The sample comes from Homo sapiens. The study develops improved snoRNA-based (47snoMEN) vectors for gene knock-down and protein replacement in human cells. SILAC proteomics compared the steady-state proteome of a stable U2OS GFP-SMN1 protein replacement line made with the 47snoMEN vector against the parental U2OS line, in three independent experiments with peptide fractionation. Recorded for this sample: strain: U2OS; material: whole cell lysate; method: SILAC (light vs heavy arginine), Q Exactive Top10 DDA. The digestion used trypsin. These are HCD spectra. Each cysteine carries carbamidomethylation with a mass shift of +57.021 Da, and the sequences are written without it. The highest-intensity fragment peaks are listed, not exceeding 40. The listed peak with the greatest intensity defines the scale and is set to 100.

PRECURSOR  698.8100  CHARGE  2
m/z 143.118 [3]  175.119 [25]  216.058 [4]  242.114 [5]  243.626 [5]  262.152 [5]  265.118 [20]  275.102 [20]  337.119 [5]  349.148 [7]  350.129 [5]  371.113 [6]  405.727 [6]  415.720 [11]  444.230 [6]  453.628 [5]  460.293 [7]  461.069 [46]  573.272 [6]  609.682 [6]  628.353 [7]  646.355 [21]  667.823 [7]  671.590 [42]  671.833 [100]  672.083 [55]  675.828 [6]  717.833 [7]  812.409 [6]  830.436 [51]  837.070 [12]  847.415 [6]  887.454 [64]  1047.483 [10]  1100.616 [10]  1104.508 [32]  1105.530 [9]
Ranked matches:
* EYGCGPSGQ(+0.98)VVSR 99%
Mods: deamidation on Q9
Molecular formula: C57H89N17O22S
Theoretical neutral mass: 1395.6089 Da
Mass error: -2.5 ppm
Explained intensity: 44%
Neutral mass: 1395.605 Da
Fragment assignments:
m/z 143.118 [3][unknown]  175.119 [25][y1]  216.058 [4][unknown]  242.114 [5][internal-GPS]  243.626 [5][unknown]  262.152 [5][y2]  265.118 [20][a2]  275.102 [20][b2-H2O]  337.119 [5][unknown]  349.148 [7][unknown]  350.129 [5][b3]  371.113 [6][unknown]  405.727 [6][unknown]  415.720 [11][y8^2]  444.230 [6][y9^2]  453.628 [5][unknown]  460.293 [7][y4]  461.069 [46][unknown]  573.272 [6][unknown]  609.682 [6][unknown]  628.353 [7][y6-H2O]  646.355 [21][y6]  667.823 [7][unknown]  671.590 [42][unknown]  671.833 [100][unknown]  672.083 [55][unknown]  675.828 [6][unknown]  717.833 [7][unknown]  812.409 [6][unknown]  830.436 [51][y8]  837.070 [12][unknown]  847.415 [6][unknown]  887.454 [64][y9]  1047.483 [10][y10]  1100.616 [10][unknown]  1104.508 [32][y11]  1105.530 [9][unknown]